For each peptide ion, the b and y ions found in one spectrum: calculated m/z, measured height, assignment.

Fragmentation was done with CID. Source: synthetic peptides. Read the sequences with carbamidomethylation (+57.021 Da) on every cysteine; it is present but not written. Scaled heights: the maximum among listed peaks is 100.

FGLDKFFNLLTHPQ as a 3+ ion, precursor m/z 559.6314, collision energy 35
```
191.098[1] y3(2+)
205.097[10] b2
241.622[1] y4(2+)
244.129[23] y2
281.155[1] b5(2+)
298.164[5] y5(2+)
318.181[4] b3
354.689[5] b6(2+)
354.706[5] y6(2+)
381.188[8] y3
411.727[2] y7(2+)
428.224[3] b7(2+)
433.208[11] b4
482.236[100] y4
485.245[17] b8(2+)
485.261[17] y8(2+)
541.787[52] b9(2+)
561.303[1] b5
595.320[96] y5
598.329[23] b10(2+)
622.843[10] y10(2+)
648.853[6] b11(2+)
680.356[55] y11(2+)
708.372[44] b6
708.404[44] y6
717.382[26] b12(2+)
736.898[92] y12(2+)
765.409[86] y13(2+)
765.909[86] b13(2+)
822.447[11] y7
855.440[10] b7
969.483[19] b8
969.515[19] y8
1082.567[12] b9
1116.584[1] y9
1195.651[1] b10
1296.699[1] b11
```

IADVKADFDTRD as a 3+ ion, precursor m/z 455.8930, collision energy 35
```
134.045[1] y1
185.128[6] b2
196.100[1] y3(2+)
253.614[1] y4(2+)
264.163[1] b5(2+)
290.146[1] y2
299.682[1] b6(2+)
300.155[1] b3
327.148[1] y5(2+)
357.195[1] b7(2+)
384.662[1] y6(2+)
391.194[5] y3
399.224[1] b4
420.180[1] y7(2+)
430.729[1] b8(2+)
484.228[4] y8(2+)
488.243[2] b9(2+)
506.221[2] y4
527.319[1] b5
533.762[10] y9(2+)
538.767[1] b10(2+)
591.275[100] y10(2+)
598.356[1] b6
616.817[1] b11(2+)
626.794[34] y11(2+)
653.289[1] y5
713.383[1] b7
768.316[1] y6
839.353[1] y7
860.451[1] b8
967.448[1] y8
975.478[1] b9
```

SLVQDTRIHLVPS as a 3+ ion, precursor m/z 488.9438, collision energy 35
```
201.123[6] b2
203.103[17] y2
300.192[1] b3
302.171[1] y3
411.253[1] y7(2+)
415.255[1] y4
428.250[1] b4
457.259[1] b8(2+)
519.291[1] y9(2+)
525.788[1] b9(2+)
543.277[2] b5
552.314[1] y5
582.330[7] b10(2+)
583.320[10] y10(2+)
631.864[100] b11(2+)
632.854[39] y11(2+)
644.325[1] b6
665.398[1] y6
680.391[4] b12(2+)
689.396[1] y12(2+)
800.426[1] b7
913.510[1] b8
922.547[1] y8
1037.574[1] y9
1050.569[1] b9
```

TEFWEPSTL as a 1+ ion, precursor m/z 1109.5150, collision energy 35
```
320.182[1] y3
378.166[6] b3
417.234[91] y4
546.277[22] y5
564.245[9] b4
693.288[100] b5
732.356[15] y6
790.341[5] b6
877.373[12] b7
879.425[21] y7
978.420[71] b8
1008.467[1] y8
```

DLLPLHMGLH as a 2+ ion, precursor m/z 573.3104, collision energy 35
```
229.118[26] b2
269.161[2] y2
297.644[7] y5(2+)
326.182[3] y3
342.202[11] b3
345.203[1] b6(2+)
354.187[1] y6(2+)
402.713[58] y7(2+)
439.234[2] b8(2+)
439.255[2] b4
457.223[6] y4
459.255[29] y8(2+)
495.776[2] b9(2+)
515.797[9] y9(2+)
552.339[4] b5
594.282[8] y5
689.398[3] b6
707.366[3] y6
804.419[100] y7
820.439[2] b7
877.460[1] b8
917.503[5] y8
990.544[11] b9
```

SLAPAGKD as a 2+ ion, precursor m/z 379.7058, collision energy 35
```
134.045[1] y1
201.123[62] b2
244.129[4] y5(2+)
262.140[1] y2
272.160[56] b3
279.648[15] y6(2+)
313.187[2] b7(2+)
319.161[2] y3
336.190[1] y7(2+)
369.213[1] b4
390.198[2] y4
440.250[2] b5
487.251[100] y5
497.272[1] b6
558.288[98] y6
625.367[4] b7
671.372[1] y7
```

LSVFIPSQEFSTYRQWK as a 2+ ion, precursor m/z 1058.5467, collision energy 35
```
300.192[1] b3
333.192[1] y2
447.260[5] b4
461.251[1] y3
558.285[1] y8(2+)
560.344[2] b5
617.352[3] y4
622.807[1] y9(2+)
657.397[1] b6
686.836[1] y10(2+)
730.352[1] y11(2+)
744.429[1] b7
778.878[34] y12(2+)
780.415[4] y5
828.425[1] b14(2+)
835.420[8] y13(2+)
872.488[1] b8
881.463[4] y6
892.454[1] b15(2+)
908.954[11] y14(2+)
958.489[7] y15(2+)
968.495[6] y7
985.494[2] b16(2+)
1002.005[4] y16(2+)
1115.563[7] y8
1148.599[1] b10
1235.631[1] b11
1244.606[5] y9
1336.678[1] b12
1372.664[2] y10
1459.696[5] y11
1499.742[1] b13
1556.749[100] y12
1655.843[2] b14
1669.833[6] y13
1783.901[2] b15
1816.902[1] y14
1915.970[1] y15
1969.981[1] b16
```